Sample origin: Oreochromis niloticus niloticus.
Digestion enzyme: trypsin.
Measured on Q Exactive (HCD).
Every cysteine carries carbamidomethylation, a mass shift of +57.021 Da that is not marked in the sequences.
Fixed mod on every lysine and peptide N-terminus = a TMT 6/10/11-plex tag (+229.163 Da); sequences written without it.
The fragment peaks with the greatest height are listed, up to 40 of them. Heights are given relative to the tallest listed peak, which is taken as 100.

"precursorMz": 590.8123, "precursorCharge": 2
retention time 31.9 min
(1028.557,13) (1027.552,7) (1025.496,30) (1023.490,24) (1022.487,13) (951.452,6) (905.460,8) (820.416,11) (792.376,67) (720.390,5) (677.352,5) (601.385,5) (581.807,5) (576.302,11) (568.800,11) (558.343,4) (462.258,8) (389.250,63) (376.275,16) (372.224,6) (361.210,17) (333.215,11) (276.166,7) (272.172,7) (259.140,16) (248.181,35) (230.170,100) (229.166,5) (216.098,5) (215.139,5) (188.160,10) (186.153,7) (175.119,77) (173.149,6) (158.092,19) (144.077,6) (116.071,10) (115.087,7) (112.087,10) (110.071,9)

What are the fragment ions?
y_1 at 175.119, y_2 at 276.166, y_3 at 389.250, y_7 at 820.416, b_1 at 361.210, b_2 at 462.258, b_3 at 576.302, b_4 at 677.352, b_5 at 792.376, b_6 at 905.460, y_1-NH3 at 158.092, y_2-NH3 at 259.140, y_3-NH3 at 372.224, a_1 at 333.215, parent-H2O^2+ at 581.807, int. LT at 215.139, int. TN at 216.098, immonium R-NH3 at 112.087, whole tag at 230.170

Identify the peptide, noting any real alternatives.
  MTNTDLTR (confidence 99%)

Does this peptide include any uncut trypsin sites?
No.

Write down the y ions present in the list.
y1, y2, y3 and y7.

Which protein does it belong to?
Ribosomal protein L4 (RPL4, A0A669CHM8), residues 284 to 291.

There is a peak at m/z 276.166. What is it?
mz=276.166; ion=y_2; description=the last 2 residues (TR), charge 1+